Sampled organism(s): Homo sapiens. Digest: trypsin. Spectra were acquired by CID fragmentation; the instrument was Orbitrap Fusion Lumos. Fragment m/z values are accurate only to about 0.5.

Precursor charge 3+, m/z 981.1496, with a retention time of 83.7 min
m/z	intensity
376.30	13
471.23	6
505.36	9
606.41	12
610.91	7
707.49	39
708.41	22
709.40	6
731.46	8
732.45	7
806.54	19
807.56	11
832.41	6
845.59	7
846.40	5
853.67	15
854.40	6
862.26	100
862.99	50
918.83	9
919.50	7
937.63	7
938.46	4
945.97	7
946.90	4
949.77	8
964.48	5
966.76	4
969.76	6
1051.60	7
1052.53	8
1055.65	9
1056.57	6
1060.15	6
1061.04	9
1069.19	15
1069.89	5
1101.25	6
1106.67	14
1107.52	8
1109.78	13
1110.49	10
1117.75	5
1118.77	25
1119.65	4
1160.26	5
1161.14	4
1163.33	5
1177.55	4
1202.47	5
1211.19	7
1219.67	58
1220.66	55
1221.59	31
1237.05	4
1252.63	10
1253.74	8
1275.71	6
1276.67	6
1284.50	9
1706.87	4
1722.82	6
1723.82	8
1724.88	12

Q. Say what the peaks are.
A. 376.30 is y1+ +K(+229.16) | 505.36 is y2+ +E | 606.41 is y3+ +T | 707.49 is y4+ +T | 806.54 is y5+ +V | 937.63 is y6+ +M | 1051.60 is y7+ +N | 1252.63 is y9+ +SN | 1722.82 is y14+ | 862.26 is y14++ | 918.83 is y15++ +I | 1055.65 is y17++ +C(+57.02)N | 471.23 is b4+ | 731.46 is b6+ +FL | 832.41 is b7+ +T | 1219.67 is b10+ +C(+57.02)NI | 845.59 is b15++ | 945.97 is b17++ +SN | 919.50 is y6-H2O+ | 964.48 is a8+ | 708.41 is y4+ 13C | 807.56 is y5+ 13C | 938.46 is y6+ 13C | 1220.66 is b10+ 13C | 1253.74 is y9+ 13C | 1723.82 is y14+ 13C

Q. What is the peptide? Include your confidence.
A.
  RNAEFLTC(+57.02)NIPTSNASNNMVTTEK(+229.16) - confident

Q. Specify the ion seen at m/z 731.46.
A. You are looking at b6+ at m/z 731.46, which corresponds to the first 6 residues (RNAEFL), charge 1+.